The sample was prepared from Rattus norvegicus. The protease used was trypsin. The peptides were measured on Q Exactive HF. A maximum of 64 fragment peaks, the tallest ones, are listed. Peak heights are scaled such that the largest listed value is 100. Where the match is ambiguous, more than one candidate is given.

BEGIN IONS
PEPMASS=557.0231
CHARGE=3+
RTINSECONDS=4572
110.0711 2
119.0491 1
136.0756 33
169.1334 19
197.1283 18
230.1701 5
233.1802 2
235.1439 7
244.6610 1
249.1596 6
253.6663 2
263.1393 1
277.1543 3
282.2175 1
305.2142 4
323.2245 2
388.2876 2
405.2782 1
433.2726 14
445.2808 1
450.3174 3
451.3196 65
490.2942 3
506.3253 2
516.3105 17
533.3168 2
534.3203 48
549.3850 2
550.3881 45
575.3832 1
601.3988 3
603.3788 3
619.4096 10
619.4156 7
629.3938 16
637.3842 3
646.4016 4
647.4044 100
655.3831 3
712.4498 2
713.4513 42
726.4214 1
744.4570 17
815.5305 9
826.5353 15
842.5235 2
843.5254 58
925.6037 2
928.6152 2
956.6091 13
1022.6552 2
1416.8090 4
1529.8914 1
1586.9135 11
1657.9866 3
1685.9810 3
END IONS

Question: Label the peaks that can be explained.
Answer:
| m/z | ion |
|---|---|
| 451.3196 | y1 |
| 550.3881 | y2 |
| 713.4513 | y3 |
| 826.5353 | y4 |
| 925.6037 | y5 |
| 1022.6552 | y6 |
| 433.2726 | b1 |
| 534.3203 | b2 |
| 647.4044 | b3 |
| 744.4570 | b4 |
| 843.5254 | b5 |
| 956.6091 | b6 |
| 516.3105 | b2-H2O |
| 629.3938 | b3-H2O |
| 405.2782 | a1 |
| 506.3253 | a2 |
| 619.4096 | a3 |
| 815.5305 | a5 |
| 928.6152 | a6 |
| 169.1334 | internal PV-CO |
| 197.1283 | internal PV |
| 235.1439 | internal YV-CO |
| 249.1596 | internal IY-CO |
| 263.1393 | internal YV |
| 277.1543 | internal IY |
| 136.0756 | Imm-Y |
| 305.2142 | intact tag |

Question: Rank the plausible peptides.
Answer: (tmtpro)-QTLPVIYVK(tmtpro)
ID confidence: secure

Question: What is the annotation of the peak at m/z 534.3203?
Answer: The m/z 534.3203 peak is b2, meaning the first 2 residues (QT), charge 1+.

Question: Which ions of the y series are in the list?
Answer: y1, y2, y3, y4, y5 and y6.